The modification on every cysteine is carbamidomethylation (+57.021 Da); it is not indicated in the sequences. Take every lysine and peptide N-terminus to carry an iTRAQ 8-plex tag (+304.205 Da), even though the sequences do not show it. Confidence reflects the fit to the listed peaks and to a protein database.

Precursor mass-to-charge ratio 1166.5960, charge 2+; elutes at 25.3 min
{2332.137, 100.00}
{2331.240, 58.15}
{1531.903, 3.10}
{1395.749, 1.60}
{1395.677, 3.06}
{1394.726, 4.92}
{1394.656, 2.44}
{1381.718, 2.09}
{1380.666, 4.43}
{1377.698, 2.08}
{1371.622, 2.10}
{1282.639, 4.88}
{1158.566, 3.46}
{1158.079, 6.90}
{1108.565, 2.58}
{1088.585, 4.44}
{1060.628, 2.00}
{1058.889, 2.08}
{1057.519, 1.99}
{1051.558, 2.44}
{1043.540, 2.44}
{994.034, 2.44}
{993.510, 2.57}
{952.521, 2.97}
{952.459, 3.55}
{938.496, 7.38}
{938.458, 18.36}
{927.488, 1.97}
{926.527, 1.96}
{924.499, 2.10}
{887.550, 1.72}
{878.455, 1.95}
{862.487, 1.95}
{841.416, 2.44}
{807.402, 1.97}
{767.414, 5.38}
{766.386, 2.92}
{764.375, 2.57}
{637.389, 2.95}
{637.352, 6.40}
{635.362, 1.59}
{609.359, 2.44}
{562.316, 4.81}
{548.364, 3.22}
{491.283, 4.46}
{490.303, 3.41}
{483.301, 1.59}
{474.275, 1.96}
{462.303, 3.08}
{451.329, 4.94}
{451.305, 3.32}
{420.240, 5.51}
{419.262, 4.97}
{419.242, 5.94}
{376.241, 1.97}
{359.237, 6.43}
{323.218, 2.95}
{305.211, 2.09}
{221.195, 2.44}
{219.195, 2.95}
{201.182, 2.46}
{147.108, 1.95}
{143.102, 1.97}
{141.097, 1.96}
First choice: NAFEWGSANIPHTEDAIR
Probability correct: 0.90
Mods: only the fixed ones; Molecular formula: C96[13C]7H154N29[15N]O32; Precursor error: +9.6 ppm; Share of listed intensity explained: 19%; Cleavages seen: 8 of 17; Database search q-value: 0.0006; Species: Arachis hypogaea; Observed mass: 2331.177 Da; Order not shown by the fragments: A2-F3, E4-W5, G6-N9, H12-E14, A16-R18
Ion assignments: 359.24 -> y3, 474.28 -> y4, 841.42 -> y7, 938.46 -> y8, 1051.56 -> y9, 1380.67 -> y13, 419.26 -> b1, 637.35 -> b3, 1394.73 -> b10, 1377.70 -> b10-NH3, 462.30 -> a2, 609.36 -> a3, 1158.08 -> precursor-NH3++, 305.21 -> whole tag

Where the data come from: This sample is of Arachis hypogaea origin. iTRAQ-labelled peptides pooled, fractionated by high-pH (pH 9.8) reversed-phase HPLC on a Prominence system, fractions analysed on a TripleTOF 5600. Recorded for this sample: run type: fraction series; material: shell; extract: high-pH reversed-phase peptide fraction; itraq channels: mixed treatment conditions. Digestion enzyme: trypsin. MS used: TripleTOF 5600.